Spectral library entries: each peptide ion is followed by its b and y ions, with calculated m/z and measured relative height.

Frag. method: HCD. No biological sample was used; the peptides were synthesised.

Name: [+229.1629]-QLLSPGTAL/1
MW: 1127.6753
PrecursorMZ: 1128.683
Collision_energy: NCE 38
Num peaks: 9
203.139 1 y2
358.229 100 b1
458.261 8 y5
471.313 86 b2
545.293 2 y6
584.397 53 b3
671.429 29 b4
825.503 2 b6
926.551 2 b7

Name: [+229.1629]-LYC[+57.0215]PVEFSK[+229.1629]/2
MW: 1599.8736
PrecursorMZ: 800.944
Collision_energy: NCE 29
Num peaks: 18
343.254 79 b1
376.276 17 y1
463.308 21 y2
468.274 6 y6^2+
506.318 59 b2
548.289 7 y7^2+
610.376 39 y3
666.348 82 b3
739.419 25 y4
763.401 2 b4
838.487 6 y5
862.469 17 b5
935.540 100 y6
991.512 34 b6
1095.571 48 y7
1138.580 12 b7
1225.612 8 b8
1258.634 61 y8

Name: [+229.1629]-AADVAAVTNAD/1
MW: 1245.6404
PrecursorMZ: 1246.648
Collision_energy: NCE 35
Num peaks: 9
301.207 14 b1
372.244 10 b2
487.271 100 b3
586.340 42 b4
657.377 68 b5
728.414 62 b6
827.482 16 b7
928.530 4 b8
1042.573 3 b9

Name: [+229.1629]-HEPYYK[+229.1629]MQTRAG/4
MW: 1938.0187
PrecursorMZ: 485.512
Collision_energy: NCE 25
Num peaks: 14
248.639 29 b2^2+
297.166 43 b3^2+
367.229 43 b1
378.698 29 b4^2+
426.241 43 b6^3+
481.925 100 y10^3+
496.272 71 b2
510.795 57 y7^2+
532.284 14 y5
592.326 86 y8^2+
593.324 29 b3
663.324 14 y6
673.858 29 y9^2+
722.384 43 y10^2+

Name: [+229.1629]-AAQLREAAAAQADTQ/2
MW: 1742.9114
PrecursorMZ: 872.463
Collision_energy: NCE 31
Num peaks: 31
147.076 7 y1
248.124 8 y2
301.207 4 b1
363.151 1 y3
372.244 2 b2
434.188 2 y4
485.288 1 b7^2+
500.303 2 b3
520.806 2 b8^2+
556.325 4 b9^2+
562.247 2 y5
591.843 5 b10^2+
613.387 1 b4
633.284 1 y6
655.873 20 b11^2+
691.391 13 b12^2+
748.905 100 b13^2+
769.488 1 b5
799.428 25 b14^2+
898.531 2 b6
969.568 2 b7
1040.605 3 b8
1111.642 4 b9
1131.539 1 y11
1182.679 5 b10
1244.623 1 y12
1310.738 5 b11
1372.682 2 y13
1381.775 2 b12
1443.719 3 y14
1496.802 4 b13

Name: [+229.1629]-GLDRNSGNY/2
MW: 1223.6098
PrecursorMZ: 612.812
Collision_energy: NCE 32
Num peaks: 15
182.081 20 y1
287.192 7 b1
296.124 15 y2
336.206 22 b4^2+
393.227 13 b5^2+
400.276 12 b2
436.743 10 b6^2+
465.254 10 b7^2+
515.303 100 b3
522.275 57 b8^2+
671.404 6 b4
710.322 85 y6
825.349 14 y7
929.500 10 b7
938.433 10 y8

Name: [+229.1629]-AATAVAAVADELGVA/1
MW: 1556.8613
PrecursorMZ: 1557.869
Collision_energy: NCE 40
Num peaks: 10
301.207 38 b1
372.244 41 b2
473.292 73 b3
544.329 100 b4
643.398 65 b5
714.435 59 b6
785.472 27 b7
884.540 5 b8
955.577 1 b9
1070.604 4 b10

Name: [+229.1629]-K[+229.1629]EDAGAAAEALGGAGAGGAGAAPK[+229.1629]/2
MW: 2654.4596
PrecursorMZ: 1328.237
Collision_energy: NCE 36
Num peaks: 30
376.276 8 y1
473.328 100 y2
544.366 20 y3
587.428 12 b1
615.403 6 y4
672.424 14 y5
716.471 9 b2
771.930 3 b12^2+
800.483 4 y7
831.498 39 b3
835.959 3 b14^2+
864.470 4 b15^2+
899.989 3 b16^2+
902.535 7 b4
928.541 4 y9
959.556 6 b5
985.563 9 y10
1021.039 5 b20^2+
1030.593 12 b6
1056.558 9 b21^2+
1101.630 12 b7
1113.621 7 y12
1170.643 17 y13
1172.668 11 b8
1283.727 6 y14
1301.710 19 b9
1354.764 5 y15
1372.747 11 b10
1485.831 12 b11
1984.050 3 b19

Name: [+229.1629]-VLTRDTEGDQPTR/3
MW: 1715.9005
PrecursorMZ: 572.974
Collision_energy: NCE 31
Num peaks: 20
175.119 12 y1
329.239 3 b1
350.239 4 b4^2+
373.219 6 y3
407.753 11 b5^2+
442.323 3 b2
458.277 1 b6^2+
501.278 43 y4
522.798 7 b7^2+
543.370 2 b3
551.309 2 b8^2+
608.822 100 b9^2+
616.305 1 y5
672.852 20 b10^2+
694.842 4 y12^2+
721.378 1 b11^2+
771.902 11 b12^2+
802.369 3 y7
903.417 6 y8
1018.444 3 y9

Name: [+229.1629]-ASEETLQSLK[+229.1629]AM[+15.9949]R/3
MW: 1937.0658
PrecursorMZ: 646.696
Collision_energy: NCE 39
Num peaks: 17
175.119 64 y1
301.207 42 b1
388.239 28 b2
393.191 1 y3
432.270 29 y5^2+
517.282 63 b3
646.325 97 b4
646.882 16 y9^2+
747.372 100 b5
750.449 2 y4
773.448 18 b10^2+
808.967 9 b11^2+
860.456 73 b6
863.533 12 y5
988.515 27 b7
1075.547 19 b8
1188.631 7 b9